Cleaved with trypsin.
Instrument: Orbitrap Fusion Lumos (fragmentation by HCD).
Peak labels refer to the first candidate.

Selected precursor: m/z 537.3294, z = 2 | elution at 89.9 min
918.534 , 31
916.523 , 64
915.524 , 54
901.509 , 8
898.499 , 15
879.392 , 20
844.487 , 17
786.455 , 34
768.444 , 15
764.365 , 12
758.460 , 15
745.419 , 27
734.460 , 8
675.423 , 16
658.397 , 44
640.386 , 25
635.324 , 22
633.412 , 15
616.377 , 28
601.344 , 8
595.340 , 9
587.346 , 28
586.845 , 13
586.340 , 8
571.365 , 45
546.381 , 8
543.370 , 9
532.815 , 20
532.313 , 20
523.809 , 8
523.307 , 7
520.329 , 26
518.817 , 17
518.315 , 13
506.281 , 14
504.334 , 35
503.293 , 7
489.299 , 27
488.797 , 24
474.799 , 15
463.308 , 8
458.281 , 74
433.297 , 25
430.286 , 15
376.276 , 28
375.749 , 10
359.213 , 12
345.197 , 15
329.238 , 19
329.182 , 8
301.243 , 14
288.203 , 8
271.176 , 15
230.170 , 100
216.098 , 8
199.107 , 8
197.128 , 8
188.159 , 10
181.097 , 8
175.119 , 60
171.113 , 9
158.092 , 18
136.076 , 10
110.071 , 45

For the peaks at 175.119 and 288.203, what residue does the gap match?
The difference is 113.084, which corresponds to leucine or isoleucine (L/I), residue mass 113.084.

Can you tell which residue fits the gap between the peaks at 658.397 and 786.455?
The gap equals 128.058 and corresponds to glutamine (Q), which has a residue mass of 128.059.

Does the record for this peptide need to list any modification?
Yes, it is modified: a TMT 6/10/11-plex tag on the N-terminus.

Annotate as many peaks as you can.
y1 +R (175.119), y2 +L (288.203), y4 +SQ (503.293), y5 +L (616.377), y6 +E (745.419), b1 +(tmt)-V (329.238), b2 +E (458.281), b3 +L (571.365), b4 +S (658.397), b5 +Q (786.455), y1-NH3 (158.092), y2-NH3 (271.176), b4-H2O (640.386), b5-H2O (768.444), a1 (301.243), a2 (430.286), a3 (543.370), a5 (758.460), internal-LSQ (329.182), whole tag (230.170)

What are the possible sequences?
(tmt)-VELSQLR - 99%

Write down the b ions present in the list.
b1, b2, b3, b4 and b5.

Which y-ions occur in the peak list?
y1, y2, y4, y5 and y6.

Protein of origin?
Large ribosomal subunit protein uL29 (RPL35, Q29361), residues 26 to 32; number of other genes with the same peptide: 2.